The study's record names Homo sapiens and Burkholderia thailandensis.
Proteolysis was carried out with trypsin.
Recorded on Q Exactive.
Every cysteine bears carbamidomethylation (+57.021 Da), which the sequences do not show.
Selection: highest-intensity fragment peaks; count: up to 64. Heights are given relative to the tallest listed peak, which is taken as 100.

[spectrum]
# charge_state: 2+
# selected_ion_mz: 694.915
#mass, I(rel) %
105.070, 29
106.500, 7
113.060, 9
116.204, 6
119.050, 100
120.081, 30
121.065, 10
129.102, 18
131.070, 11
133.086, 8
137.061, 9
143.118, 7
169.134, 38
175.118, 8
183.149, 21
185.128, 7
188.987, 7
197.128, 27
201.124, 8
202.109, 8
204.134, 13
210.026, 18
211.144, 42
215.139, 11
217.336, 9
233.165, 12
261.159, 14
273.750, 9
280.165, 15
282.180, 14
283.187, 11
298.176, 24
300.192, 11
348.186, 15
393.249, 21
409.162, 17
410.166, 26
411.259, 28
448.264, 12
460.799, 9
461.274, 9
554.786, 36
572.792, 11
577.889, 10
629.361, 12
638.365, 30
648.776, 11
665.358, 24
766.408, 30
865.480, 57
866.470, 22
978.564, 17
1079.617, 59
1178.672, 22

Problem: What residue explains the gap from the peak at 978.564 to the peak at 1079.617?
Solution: The gap amounts to 101.053; the matching residue is threonine (T) at residue mass 101.048.

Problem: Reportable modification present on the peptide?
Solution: Modifications to report: none.

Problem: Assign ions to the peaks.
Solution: [(120.081, "imm. F"), (129.102, "y1-H2O"), (169.134, "internal PV-CO"), (183.149, "a2"), (197.128, "internal PV"), (201.124, "internal VT"), (204.134, "y2"), (211.144, "b2"), (215.139, "internal TI"), (233.165, "internal FL-CO"), (261.159, "internal FL"), (280.165, "internal PVT-H2O"), (298.176, "internal PVT"), (348.186, "y4"), (393.249, "b4-H2O"), (411.259, "b4"), (461.274, "y5"), (629.361, "y13-H2O++"), (638.365, "y13++"), (665.358, "y7"), (766.408, "y8"), (865.480, "y9"), (978.564, "y10"), (1079.617, "y11"), (1178.672, "y12")]

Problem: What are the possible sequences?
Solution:
1. IPVTIVTGFLGSGK	very high, 99%

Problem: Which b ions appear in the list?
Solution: b2 and b4.